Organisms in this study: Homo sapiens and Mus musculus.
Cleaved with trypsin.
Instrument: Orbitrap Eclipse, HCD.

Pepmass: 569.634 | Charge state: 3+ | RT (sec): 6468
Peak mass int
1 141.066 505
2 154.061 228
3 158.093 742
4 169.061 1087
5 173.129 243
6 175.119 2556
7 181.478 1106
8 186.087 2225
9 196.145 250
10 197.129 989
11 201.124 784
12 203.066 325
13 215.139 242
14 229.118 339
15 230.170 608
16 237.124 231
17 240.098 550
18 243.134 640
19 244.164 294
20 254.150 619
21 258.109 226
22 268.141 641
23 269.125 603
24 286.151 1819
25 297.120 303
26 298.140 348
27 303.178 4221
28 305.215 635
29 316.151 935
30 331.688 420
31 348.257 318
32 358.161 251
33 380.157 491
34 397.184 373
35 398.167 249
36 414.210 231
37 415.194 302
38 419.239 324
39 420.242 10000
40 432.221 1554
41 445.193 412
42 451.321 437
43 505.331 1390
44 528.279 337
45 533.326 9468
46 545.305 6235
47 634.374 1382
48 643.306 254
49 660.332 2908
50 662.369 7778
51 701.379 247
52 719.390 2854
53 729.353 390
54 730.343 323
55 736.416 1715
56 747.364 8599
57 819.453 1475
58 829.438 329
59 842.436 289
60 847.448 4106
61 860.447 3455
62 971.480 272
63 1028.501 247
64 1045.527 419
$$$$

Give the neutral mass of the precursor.
1705.880 Da, obtained as 3 × (m/z − 1.00728).

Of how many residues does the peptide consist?
The peptide has 12 residues.

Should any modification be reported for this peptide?
Yes, it carries a TMTpro tag on the N-terminus.

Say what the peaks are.
420.242  b1
533.326  b2
747.364  y6
662.369  b3
545.305  y4
303.178  y2
847.448  b5
860.447  y7
660.332  y5
719.390  b4
175.119  y1
186.087  int(GQ)
286.151  y2-NH3
432.221  y3
819.453  a5
505.331  a2
634.374  a3
316.151  int(LSD)
201.124  int(LS)
158.093  y1-NH3
243.134  int(LE)
305.215  whole tag
240.098  int(EQ-H2O)
1045.527  y9
445.193  int(SDLE)
729.353  y6-H2O
298.140  int(LSD-H2O)
229.118  int(DL)
528.279  y4-NH3
829.438  b5-H2O
203.066  int(SD)
730.343  y6-NH3
415.194  y3-NH3
842.436  y7-H2O
971.480  y8-NH3
643.306  y5-NH3
358.161  int(DLE)
1028.501  y9-NH3
701.379  b4-H2O
173.129  int(LS-CO)
215.139  int(LE-CO)
414.210  y3-H2O
258.109  int(EQ)

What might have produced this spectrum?
[+304.2071]-DLEGQLSDLEQR [99%]

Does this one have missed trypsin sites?
There are none.

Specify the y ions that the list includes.
y1, y2, y3, y4, y5, y6, y7 and y9.

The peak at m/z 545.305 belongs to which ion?
The peak at m/z 545.305 is y4: the last 4 residues (LEQR), charge 1+.

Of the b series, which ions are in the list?
b1, b2, b3, b4 and b5.